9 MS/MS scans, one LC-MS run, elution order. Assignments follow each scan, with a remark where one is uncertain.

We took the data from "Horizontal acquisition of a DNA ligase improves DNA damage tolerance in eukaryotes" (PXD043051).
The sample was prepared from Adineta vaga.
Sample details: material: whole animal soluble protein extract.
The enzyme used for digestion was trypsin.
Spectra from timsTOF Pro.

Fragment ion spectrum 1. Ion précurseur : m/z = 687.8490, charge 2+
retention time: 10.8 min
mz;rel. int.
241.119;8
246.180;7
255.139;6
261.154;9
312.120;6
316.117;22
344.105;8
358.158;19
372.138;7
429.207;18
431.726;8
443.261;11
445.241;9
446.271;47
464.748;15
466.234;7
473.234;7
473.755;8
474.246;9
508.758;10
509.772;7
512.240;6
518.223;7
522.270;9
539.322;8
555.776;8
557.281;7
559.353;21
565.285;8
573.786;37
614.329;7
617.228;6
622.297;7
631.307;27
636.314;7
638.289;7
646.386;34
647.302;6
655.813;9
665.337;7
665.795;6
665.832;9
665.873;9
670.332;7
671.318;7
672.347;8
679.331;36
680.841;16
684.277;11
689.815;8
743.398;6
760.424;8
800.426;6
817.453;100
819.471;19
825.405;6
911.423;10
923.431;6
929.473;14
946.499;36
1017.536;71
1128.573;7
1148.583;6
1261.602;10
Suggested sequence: LDEAEGNSLK[+57.0215]GGK, 70% or something else, 30%
Identified fragments: y3 (261.154), b3 (358.158), int. SLK[+57.0215]G (443.261), y4 (446.271), y9-18^2+ (464.748), y9^2+ (473.755), y5 (559.353), y11-17^2+ (565.285), y11^2+ (573.786), y12-18^2+ (622.297), y12^2+ (631.307), y6 (646.386), parent-17^2+ (679.331), y7-17 (743.398), y7 (760.424), y8-17 (800.426), y8 (817.453), b9-18 (911.423), y9-17 (929.473), y9 (946.499), y10 (1017.536), y11-18 (1128.573), y12 (1261.602)

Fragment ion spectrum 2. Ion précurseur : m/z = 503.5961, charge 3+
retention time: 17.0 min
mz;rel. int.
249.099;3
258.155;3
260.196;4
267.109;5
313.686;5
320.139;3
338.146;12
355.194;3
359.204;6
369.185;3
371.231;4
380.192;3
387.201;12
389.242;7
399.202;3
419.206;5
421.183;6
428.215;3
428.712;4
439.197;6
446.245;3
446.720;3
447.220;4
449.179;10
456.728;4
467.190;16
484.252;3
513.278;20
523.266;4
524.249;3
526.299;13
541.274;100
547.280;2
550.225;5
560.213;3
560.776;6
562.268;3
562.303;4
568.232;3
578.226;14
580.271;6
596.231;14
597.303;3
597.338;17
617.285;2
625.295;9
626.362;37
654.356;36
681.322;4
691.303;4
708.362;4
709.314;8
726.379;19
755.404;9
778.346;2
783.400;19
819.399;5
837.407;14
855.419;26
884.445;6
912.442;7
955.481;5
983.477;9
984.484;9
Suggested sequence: SR[+14.0157]EPGIEEAHEIK, 70% or SRE[+14.0157]PGIEEAHEIK, 15%
The doubt is over which residue is modified.
Identified fragments (top candidate): int. HE-18 (249.099), b2 (258.155), y2 (260.196), int. HE (267.109), int. EAH (338.146), a3 (359.204), b3-18 (369.185), y3-18 (371.231), int. HEI (380.192), b3 (387.201), y3 (389.242), y7-18^2+ (419.206), y7^2+ (428.215), b8^2+ (456.728), int. EEAH (467.190), b4 (484.252), a5 (513.278), b5-18 (523.266), b5-17 (524.249), y4 (526.299), b5 (541.274), b10^2+ (560.776), y5 (597.338), b11^2+ (625.295), a6 (626.362), b6 (654.356), y6-18 (708.362), y6 (726.379), a7 (755.404), b7 (783.400), y7-18 (837.407), y7 (855.419), a8 (884.445), b8 (912.442), a9 (955.481), b9 (983.477), b9 13C (984.484)

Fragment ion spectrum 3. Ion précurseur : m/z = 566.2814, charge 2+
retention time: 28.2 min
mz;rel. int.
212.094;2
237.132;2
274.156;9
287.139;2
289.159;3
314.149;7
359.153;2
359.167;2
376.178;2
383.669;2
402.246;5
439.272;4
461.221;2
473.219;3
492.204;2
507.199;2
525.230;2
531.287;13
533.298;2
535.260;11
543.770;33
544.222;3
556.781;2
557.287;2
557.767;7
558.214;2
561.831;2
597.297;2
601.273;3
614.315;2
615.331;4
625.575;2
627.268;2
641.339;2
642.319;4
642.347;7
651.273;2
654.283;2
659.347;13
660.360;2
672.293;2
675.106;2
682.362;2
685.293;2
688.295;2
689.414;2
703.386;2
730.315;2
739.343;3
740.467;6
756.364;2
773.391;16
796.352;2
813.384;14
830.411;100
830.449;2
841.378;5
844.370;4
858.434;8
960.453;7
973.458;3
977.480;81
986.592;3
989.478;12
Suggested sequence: [+57.0215]-PFGNQEINR, 85% or something else, 15%
Identified fragments: a2 (274.156), y2 (289.159), b3 (359.167), y3 (402.246), b4 (473.219), y4 (531.287), parent-17^2+ (557.767), b5 (601.273), y5-18 (641.339), y5-17 (642.319), y5 (659.347), b6 (730.315), y6-17 (756.364), y6 (773.391), y7-17 (813.384), y7 (830.411), y8-17 (960.453), y8 (977.480)

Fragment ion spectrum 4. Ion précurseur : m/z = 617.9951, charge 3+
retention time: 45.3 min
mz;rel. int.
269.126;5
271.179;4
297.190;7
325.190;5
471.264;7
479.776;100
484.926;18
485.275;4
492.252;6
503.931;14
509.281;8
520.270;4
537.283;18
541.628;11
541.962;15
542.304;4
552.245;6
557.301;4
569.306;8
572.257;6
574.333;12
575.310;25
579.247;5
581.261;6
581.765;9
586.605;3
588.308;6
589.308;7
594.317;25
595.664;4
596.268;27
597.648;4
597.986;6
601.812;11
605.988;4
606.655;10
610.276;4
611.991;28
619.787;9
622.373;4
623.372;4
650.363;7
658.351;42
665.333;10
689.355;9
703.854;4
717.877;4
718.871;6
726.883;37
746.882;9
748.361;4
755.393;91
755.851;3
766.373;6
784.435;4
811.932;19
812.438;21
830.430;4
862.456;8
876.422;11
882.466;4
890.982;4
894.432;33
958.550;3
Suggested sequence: AGTLGHLEDLRDQALS[+27.9949]K, 85% or something else, 15%
Identified fragments: b4-18 (325.190), y8-17^2+ (471.264), y8^2+ (479.776), b6 (537.283), y14^3+ (541.628), y14^3+ 13C (541.962), y5-17 (557.301), y5 (574.333), y15^3+ (575.310), y16^3+ (594.317), y10^2+ (601.812), parent-18^3+ (611.991), a7 (622.373), b7 (650.363), y11^2+ (658.351), y6 (689.355), b13^2+ (703.854), y12-18^2+ (717.877), y12^2+ (726.883), y13-17^2+ (746.882), y13^2+ (755.393), y14^2+ (811.932), y14^2+ 13C (812.438), y15^2+ (862.456), b9-18 (876.422), y16-17^2+ (882.466), y16^2+ (890.982), b9 (894.432), y8 (958.550)

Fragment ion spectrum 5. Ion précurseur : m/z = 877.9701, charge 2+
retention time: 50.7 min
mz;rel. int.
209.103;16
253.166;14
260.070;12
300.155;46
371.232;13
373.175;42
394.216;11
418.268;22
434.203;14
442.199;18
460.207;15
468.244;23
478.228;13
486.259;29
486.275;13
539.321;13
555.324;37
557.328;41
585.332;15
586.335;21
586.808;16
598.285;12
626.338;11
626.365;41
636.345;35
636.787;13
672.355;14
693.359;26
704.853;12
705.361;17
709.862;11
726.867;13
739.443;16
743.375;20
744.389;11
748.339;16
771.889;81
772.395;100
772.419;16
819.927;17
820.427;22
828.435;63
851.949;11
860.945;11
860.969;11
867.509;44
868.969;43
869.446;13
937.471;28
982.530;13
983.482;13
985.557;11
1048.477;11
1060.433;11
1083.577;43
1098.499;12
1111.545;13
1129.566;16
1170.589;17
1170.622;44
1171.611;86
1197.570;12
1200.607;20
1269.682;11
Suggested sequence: no reliable match

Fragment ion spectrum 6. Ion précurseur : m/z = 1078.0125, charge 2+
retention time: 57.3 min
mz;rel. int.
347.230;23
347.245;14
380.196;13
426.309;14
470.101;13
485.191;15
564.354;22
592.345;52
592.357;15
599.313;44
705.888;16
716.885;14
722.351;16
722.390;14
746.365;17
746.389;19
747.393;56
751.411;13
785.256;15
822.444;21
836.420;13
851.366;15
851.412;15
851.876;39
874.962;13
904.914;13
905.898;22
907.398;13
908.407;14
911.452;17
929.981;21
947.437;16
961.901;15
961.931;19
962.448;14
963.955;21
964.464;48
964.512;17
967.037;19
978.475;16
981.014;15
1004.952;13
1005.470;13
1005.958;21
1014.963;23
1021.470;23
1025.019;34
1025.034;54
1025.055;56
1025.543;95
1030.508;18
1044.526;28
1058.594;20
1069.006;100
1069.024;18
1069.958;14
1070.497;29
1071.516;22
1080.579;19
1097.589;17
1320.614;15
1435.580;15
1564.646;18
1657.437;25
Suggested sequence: unknown

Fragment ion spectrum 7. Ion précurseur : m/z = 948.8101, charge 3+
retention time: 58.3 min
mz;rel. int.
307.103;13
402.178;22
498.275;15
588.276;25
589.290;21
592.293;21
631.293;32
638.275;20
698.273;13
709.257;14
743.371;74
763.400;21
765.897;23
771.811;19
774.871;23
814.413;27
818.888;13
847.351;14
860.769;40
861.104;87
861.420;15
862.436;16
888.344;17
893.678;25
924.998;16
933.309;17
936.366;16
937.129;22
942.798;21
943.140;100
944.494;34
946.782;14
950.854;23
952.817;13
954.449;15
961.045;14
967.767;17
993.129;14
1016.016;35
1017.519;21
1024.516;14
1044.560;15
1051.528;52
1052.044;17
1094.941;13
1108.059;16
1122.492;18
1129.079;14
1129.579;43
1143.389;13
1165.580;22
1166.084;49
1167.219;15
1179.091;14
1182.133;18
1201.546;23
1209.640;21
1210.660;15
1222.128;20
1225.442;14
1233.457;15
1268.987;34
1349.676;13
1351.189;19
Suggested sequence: YTHLDIAGSGGELPHSPTGRPIPALC[+57.0215]Q, 90%
Identified fragments: y2 (307.103), b3 (402.178), y5 (588.276), b6 (743.371), y14^2+ (765.897), b15^2+ (774.871), b7 (814.413), y25^3+ (860.769), y25^3+ 13C (861.104), parent-18^3+ (942.798), parent-17^3+ (943.140), y20^2+ (1016.016), y21^2+ (1051.528), y22^2+ (1108.059), b22^2+ (1129.079), y23^2+ (1165.580), y23^2+ 13C (1166.084), b12 (1201.546), y11 (1209.640), y24^2+ (1222.128), b26^2+ (1349.676)

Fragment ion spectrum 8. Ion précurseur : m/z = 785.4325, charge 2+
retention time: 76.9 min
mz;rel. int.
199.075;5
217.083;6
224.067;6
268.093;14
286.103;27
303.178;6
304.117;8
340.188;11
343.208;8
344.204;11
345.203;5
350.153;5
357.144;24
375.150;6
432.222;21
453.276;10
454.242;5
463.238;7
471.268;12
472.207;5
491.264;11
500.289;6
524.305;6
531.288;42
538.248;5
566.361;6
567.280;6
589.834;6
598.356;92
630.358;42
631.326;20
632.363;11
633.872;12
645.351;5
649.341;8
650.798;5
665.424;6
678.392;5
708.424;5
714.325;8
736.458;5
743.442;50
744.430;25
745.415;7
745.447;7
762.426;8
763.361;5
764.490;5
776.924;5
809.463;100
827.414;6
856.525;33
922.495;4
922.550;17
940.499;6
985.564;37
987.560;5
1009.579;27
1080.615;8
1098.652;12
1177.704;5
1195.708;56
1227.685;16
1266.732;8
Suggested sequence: DANAPIELLVVEQR via the M+3 peak, 95%
Identified fragments: y2 (303.178), int. PIE (340.188), y3 (432.222), y4 (531.288), y10^2+ (598.356), y5 (630.358), y11^2+ (633.872), int. PIELLV (665.424), y6 (743.442), y7 (856.525), y8 (985.564), y9 (1098.652), y10-18 (1177.704), y10 (1195.708), y11 (1266.732)

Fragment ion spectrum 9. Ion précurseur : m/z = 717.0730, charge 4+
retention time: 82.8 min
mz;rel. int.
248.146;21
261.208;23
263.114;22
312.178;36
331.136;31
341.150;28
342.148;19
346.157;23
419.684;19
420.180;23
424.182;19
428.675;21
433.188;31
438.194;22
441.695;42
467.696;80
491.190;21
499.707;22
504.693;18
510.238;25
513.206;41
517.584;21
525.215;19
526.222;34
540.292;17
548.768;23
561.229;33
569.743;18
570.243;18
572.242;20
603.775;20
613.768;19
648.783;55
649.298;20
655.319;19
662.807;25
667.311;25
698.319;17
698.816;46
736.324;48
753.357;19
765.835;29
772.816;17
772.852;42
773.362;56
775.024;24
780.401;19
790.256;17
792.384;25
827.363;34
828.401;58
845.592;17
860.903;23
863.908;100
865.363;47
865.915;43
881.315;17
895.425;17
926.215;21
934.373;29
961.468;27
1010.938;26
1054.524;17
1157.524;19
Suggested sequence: HHYSPNEC[+57.0215]IALFVAC[+57.0215]LC[+57.0215]HDLDHR via the M+1 peak, 99%
Identified fragments: b4^2+ (263.114), y2 (312.178), int. PNE (341.150), b3-18 (420.180), b7-18^2+ (424.182), b7^2+ (433.188), b3 (438.194), y7-18^2+ (467.696), b8-17^2+ (504.693), b8^2+ (513.206), b4 (525.215), b4 13C (526.222), y4 (540.292), b9-17^2+ (561.229), b9^2+ (569.743), b9^2+ 13C (570.243), y10^2+ (648.783), y5 (655.319), y16^3+ (667.311), y11^2+ (698.319), y11^2+ 13C (698.816), b6 (736.324), y6 (792.384), y13^2+ (828.401), y14^2+ (863.908), b7 (865.363)